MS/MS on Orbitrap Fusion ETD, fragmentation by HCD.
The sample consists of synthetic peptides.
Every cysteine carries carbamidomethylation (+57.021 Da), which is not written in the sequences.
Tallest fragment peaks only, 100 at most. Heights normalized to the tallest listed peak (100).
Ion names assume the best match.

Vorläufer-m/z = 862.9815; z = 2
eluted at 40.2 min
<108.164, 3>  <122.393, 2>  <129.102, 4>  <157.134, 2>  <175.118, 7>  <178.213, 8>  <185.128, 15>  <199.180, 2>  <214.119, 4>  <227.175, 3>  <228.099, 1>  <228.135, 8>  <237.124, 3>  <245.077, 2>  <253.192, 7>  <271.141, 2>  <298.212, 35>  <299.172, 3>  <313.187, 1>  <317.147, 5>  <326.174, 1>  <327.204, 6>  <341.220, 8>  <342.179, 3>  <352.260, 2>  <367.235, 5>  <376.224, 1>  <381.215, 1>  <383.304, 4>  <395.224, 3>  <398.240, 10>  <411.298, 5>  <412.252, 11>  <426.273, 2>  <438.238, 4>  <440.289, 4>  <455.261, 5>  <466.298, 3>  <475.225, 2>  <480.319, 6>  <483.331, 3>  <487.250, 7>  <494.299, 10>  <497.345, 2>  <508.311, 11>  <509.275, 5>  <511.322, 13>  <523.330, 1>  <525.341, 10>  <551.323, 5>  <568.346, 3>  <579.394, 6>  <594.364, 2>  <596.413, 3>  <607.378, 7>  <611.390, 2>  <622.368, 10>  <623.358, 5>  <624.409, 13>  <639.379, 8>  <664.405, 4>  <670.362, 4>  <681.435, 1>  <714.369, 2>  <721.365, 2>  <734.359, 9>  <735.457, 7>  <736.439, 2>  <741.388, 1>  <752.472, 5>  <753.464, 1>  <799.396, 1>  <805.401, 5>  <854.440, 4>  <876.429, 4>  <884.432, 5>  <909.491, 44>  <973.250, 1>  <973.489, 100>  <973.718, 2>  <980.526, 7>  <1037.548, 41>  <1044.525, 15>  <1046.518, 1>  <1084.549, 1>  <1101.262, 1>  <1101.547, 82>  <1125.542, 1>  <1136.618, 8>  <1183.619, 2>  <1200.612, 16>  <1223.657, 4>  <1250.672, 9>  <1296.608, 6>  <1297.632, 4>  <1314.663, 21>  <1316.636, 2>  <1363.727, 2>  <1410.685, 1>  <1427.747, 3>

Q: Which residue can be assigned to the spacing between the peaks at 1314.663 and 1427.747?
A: A residue mass of 113.084, that of leucine or isoleucine (L/I), matches the observed gap of 113.084.

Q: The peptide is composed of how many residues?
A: Residues: 18.

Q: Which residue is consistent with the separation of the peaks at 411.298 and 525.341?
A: It works out to 114.043, which fits asparagine (N) (residue mass 114.043).

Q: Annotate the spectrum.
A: 175.12 [y1 +R], 734.36 [y7], 805.40 [y8 +A], 876.43 [y9 +A], 973.49 [y10 +P], 487.25 [y10^2], 1044.53 [y11 +A], 1101.55 [y12 +G], 1200.61 [y13 +V], 1314.66 [y14 +N], 1427.75 [y15 +L], 714.37 [y15^2], 185.13 [b2 +LA], 298.21 [b3 +I], 411.30 [b4 +L], 525.34 [b5 +N], 624.41 [b6 +V], 681.44 [b7 +G], 752.47 [b8 +A], 670.36 [y7-CH4SO], 909.49 [y10-CH4SO], 980.53 [y11-CH4SO], 1037.55 [y12-CH4SO], 1136.62 [y13-CH4SO], 1250.67 [y14-CH4SO], 1297.63 [y14-NH3], 508.31 [b5-NH3], 607.38 [b6-NH3], 664.41 [b7-NH3], 1363.73 [b15-NH3], 157.13 [a2], 383.30 [a4], 497.35 [a5], 596.41 [a6], 199.18 [int IL-CO], 214.12 [int NV], 227.18 [int IL], 228.14 [int LN], 271.14 [int NVG], 327.20 [int LNV], 341.22 [int ILN], 342.18 [int NVGA], 412.25 [int AILN], 440.29 [int ILNV], 753.46 [b8 13C]

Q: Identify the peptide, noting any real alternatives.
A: LAILNVGAPAAGM[+15.9949]NAAVR
Est. probability: 99%

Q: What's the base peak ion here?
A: The peak at m/z 973.489 is assigned to y10, which represents the last 10 residues (PAAGMNAAVR), charge 1+.

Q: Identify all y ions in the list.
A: y1, y7, y8, y9, y10, y11, y12, y13, y14 and y15.

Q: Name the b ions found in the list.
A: b2, b3, b4, b5, b6, b7 and b8.

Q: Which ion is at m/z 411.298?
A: m/z 411.298 represents b4, namely the first 4 residues (LAIL), charge 1+.